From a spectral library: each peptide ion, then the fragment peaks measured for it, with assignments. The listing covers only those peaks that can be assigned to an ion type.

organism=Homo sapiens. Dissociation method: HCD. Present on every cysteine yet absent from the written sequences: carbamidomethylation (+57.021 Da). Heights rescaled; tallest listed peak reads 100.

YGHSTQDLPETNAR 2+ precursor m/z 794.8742
110.072 = 59 = imm. H
136.076 = 5 = imm. Y
175.120 = 15 = y1
195.088 = 12 = internal GH
207.089 = 6 = internal HS-H2O
225.099 = 20 = internal HS
246.157 = 5 = y2
340.143 = 31 = b3-H2O
358.153 = 38 = b3
360.201 = 5 = y3
445.184 = 7 = b4
461.249 = 22 = y4
528.226 = 5 = b5-H2O
670.321 = 5 = y6-NH3
675.823 = 12 = y12-H2O 2+
684.834 = 13 = y12 2+
687.347 = 100 = y6
782.420 = 5 = y7-H2O
785.879 = 11 = p-H2O 2+
789.321 = 11 = b7
800.427 = 94 = y7
902.407 = 6 = b8
915.455 = 31 = y8
1026.496 = 5 = y9-NH3
1043.515 = 22 = y9
1126.553 = 5 = y10-H2O
1144.564 = 48 = y10
1231.592 = 58 = y11
Posterior probability: 99%

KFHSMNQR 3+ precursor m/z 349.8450
110.072 = 42 = imm. H
120.081 = 21 = imm. F
175.120 = 26 = y1
198.606 = 13 = b3-NH3 2+
242.122 = 13 = b4-NH3 2+
257.139 = 11 = internal FH-CO
285.136 = 45 = internal FH
303.179 = 28 = y2
344.169 = 33 = p-NH3 3+
377.676 = 14 = y6-H2O 2+
386.681 = 15 = y6 2+
396.203 = 15 = b3-NH3
417.222 = 100 = y3
451.209 = 21 = y7-H2O 2+
460.216 = 18 = y7 2+
483.237 = 15 = b4-NH3
548.263 = 26 = y4
635.295 = 49 = y5
Posterior probability: 99%